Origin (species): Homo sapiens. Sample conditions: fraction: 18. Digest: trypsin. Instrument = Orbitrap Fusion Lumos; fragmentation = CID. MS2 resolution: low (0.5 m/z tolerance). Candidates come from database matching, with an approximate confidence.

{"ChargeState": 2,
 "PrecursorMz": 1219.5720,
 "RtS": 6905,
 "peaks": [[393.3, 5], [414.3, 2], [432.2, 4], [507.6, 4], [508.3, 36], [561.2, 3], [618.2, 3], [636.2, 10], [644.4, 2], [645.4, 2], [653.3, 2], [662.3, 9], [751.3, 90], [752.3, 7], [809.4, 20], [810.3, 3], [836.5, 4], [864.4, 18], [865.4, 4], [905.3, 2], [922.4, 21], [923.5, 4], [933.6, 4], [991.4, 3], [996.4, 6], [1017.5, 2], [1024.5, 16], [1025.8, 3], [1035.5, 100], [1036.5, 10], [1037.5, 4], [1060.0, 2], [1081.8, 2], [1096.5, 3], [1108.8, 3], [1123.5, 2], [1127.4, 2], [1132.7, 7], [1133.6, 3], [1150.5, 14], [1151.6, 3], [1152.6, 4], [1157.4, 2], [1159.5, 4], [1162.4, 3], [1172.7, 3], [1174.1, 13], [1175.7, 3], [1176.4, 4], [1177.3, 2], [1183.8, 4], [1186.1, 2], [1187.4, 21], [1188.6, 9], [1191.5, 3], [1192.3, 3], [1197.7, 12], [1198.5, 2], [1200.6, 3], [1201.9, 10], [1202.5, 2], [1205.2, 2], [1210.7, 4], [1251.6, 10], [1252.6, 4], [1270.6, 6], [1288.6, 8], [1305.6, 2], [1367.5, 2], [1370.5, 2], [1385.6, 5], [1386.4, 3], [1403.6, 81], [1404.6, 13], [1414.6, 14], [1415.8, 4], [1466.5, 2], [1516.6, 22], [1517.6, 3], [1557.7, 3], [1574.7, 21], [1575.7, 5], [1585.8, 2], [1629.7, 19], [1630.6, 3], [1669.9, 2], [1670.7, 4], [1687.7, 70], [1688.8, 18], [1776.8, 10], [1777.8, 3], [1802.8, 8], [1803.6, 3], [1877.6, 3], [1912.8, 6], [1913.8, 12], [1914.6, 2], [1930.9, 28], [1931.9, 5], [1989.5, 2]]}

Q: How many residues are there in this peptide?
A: A total of 17 residues.

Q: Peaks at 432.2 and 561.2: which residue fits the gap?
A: The gap equals 129.0 and corresponds to glutamate (E), which has a residue mass of 129.0.

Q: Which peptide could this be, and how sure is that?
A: (tmt)-YDQDLC(cam)YTDILFTEQER - 0.99

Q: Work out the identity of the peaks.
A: 432.2 is y3, 561.2 is y4, 662.3 is y5, 809.4 is y6, 922.4 is y7, 1035.5 is y8, 1150.5 is y9, 1251.6 is y10, 1414.6 is y11, 1574.7 is y12, 1687.7 is y13, 1802.8 is y14, 1930.9 is y15, 393.3 is b1, 508.3 is b2, 636.2 is b3, 751.3 is b4, 864.4 is b5, 1024.5 is b6, 1187.4 is b7, 1288.6 is b8, 1403.6 is b9, 1516.6 is b10, 1629.7 is b11, 1776.8 is b12, 414.3 is y3-H2O, 644.4 is y5-H2O, 905.3 is y7-NH3, 1017.5 is y8-H2O, 1557.7 is y12-NH3, 1670.7 is y13-NH3, 1912.8 is y15-H2O, 1913.8 is y15-NH3, 618.2 is b3-H2O, 1270.6 is b8-H2O, 1385.6 is b9-H2O, 836.5 is a5, 996.4 is a6, 1159.5 is a7, 752.3 is b4 13C, 810.3 is y6 13C, 865.4 is b5 13C, 923.5 is y7 13C, 1036.5 is y8 13C, 1151.6 is y9 13C, 1188.6 is b7 13C, 1252.6 is y10 13C, 1386.4 is b9-H2O 13C, 1404.6 is b9 13C, 1415.8 is y11 13C, 1517.6 is b10 13C, 1575.7 is y12 13C, 1630.6 is b11 13C, 1688.8 is y13 13C, 1777.8 is b12 13C, 1803.6 is y14 13C, 1931.9 is y15 13C

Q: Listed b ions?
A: b1, b2, b3, b4, b5, b6, b7, b8, b9, b10, b11 and b12.

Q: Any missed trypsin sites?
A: Zero missed sites.

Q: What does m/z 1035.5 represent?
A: m/z 1035.5 represents y8, namely the last 8 residues (ILFTEQER), charge 1+.

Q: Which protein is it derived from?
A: 116 kDa U5 small nuclear ribonucleoprotein component (EFTUD2, Q15029), residues 161 to 177.